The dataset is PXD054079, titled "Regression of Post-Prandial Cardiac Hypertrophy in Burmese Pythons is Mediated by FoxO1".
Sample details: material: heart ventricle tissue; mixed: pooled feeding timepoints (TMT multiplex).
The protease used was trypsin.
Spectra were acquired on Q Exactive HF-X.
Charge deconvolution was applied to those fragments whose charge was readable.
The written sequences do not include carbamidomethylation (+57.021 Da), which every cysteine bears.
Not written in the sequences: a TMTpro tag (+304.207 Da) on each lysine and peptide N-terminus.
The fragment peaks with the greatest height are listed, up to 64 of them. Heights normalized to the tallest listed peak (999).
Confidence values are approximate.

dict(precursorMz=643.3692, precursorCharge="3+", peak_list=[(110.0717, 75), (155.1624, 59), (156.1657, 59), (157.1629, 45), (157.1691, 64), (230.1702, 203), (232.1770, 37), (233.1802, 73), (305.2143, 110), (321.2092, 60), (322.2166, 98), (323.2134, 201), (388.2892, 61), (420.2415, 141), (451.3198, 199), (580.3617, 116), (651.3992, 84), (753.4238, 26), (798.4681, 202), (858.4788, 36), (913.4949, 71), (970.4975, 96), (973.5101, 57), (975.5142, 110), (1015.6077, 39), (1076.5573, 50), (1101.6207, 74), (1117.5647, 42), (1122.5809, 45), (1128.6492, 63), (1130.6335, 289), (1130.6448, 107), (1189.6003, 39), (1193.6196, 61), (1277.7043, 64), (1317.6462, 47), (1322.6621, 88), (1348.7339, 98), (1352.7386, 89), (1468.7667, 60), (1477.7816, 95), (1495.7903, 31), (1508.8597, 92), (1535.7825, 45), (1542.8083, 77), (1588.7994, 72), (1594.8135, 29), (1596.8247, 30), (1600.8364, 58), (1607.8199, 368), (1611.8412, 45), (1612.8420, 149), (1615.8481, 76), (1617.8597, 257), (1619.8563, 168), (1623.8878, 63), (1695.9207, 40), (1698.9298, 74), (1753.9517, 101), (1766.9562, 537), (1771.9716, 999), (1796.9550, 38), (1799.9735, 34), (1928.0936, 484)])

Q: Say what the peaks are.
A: tag ion (305.2143); b1 (420.2415); y1 (451.3198); y2 (580.3617); y3 (651.3992); y4 (798.4681); y5 (913.4949); b3 (1015.6077); y6 (1076.5573); b4 (1130.6335); b5 (1277.7043); b6 (1348.7339); b7 (1477.7816); y7 (1508.8597); precursor (1928.0936)

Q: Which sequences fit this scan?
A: DKYDFAEK 99%

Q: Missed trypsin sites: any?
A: The count is 1, after K2.

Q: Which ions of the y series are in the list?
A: y1, y2, y3, y4, y5, y6 and y7.

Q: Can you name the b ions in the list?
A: b1, b3, b4, b5, b6 and b7.

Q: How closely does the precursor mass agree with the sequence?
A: The theoretical m/z is 643.3697, which gives an error of -0.8 ppm.